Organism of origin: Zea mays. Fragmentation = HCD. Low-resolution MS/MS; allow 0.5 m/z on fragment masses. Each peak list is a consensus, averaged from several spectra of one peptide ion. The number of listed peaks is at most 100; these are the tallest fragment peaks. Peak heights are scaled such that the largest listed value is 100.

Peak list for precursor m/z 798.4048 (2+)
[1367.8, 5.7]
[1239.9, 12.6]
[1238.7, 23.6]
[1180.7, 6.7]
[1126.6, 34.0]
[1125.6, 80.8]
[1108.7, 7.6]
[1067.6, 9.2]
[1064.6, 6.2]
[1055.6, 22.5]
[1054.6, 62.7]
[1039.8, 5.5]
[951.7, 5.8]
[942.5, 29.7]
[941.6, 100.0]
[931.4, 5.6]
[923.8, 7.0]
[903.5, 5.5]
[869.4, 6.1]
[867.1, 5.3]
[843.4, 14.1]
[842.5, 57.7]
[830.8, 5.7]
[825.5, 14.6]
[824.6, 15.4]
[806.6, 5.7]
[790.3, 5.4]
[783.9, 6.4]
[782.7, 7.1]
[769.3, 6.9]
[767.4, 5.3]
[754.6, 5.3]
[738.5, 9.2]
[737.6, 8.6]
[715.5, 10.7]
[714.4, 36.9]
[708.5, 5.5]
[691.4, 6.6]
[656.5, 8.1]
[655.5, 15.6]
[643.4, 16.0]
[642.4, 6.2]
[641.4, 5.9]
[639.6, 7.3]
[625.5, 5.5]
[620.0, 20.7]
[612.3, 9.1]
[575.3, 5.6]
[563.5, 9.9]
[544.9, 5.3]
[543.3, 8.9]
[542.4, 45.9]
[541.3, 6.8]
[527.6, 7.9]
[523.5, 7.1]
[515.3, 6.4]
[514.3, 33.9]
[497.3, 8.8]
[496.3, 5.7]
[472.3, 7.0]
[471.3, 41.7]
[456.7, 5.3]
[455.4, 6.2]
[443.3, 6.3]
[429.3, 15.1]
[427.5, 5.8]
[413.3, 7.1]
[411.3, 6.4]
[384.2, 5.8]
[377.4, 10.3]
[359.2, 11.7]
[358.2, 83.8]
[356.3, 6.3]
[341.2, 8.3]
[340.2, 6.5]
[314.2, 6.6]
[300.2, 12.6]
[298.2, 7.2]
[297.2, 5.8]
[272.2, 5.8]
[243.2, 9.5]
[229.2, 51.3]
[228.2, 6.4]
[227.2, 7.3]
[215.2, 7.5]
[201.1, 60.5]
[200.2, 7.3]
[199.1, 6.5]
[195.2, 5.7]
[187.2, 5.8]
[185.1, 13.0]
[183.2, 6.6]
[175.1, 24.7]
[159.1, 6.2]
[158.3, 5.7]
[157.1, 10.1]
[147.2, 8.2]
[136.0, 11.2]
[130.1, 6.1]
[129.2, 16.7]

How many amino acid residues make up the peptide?
Residue count: 14.

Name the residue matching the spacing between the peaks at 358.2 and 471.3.
The difference is 113.1, which corresponds to leucine or isoleucine (L/I), residue mass 113.1.

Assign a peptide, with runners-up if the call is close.
DLEIAIVQAEHSDR
Probability: 99%

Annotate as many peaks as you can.
* 157.1 = y(1)-H2O+
* 175.1 = y(1)+
* 201.1 = a(2)+
* 229.2 = b(2)+
* 272.2 = y(2)-H2O+
* 340.2 = b(3)-H2O+
* 341.2 = b(3)-NH3+
* 358.2 = b(3)+
* 377.4 = y(3)+
* 443.3 = a(4)+
* 471.3 = b(4)+
* 472.3 = b(4)+ iso1
* 496.3 = y(4)-H2O+
* 497.3 = y(4)-NH3+
* 514.3 = y(4)+
* 515.3 = y(4)+ iso1
* 542.4 = b(5)+
* 543.3 = b(5)+ iso1
* 563.5 = y(10)++
* 620.0 = y(11)++
* 643.4 = y(5)+
* 655.5 = b(6)+
* 656.5 = b(6)+ iso1
* 714.4 = y(6)+
* 715.5 = y(6)+ iso1
* 754.6 = b(7)+
* 842.5 = y(7)+
* 843.4 = y(7)+ iso1
* 941.6 = y(8)+
* 942.5 = y(8)+ iso1
* 1054.6 = y(9)+
* 1055.6 = y(9)+ iso1
* 1064.6 = b(10)-H2O+
* 1108.7 = y(10)-NH3+
* 1125.6 = y(10)+
* 1126.6 = y(10)+ iso1
* 1238.7 = y(11)+
* 1239.9 = y(11)+ iso1
* 1367.8 = y(12)+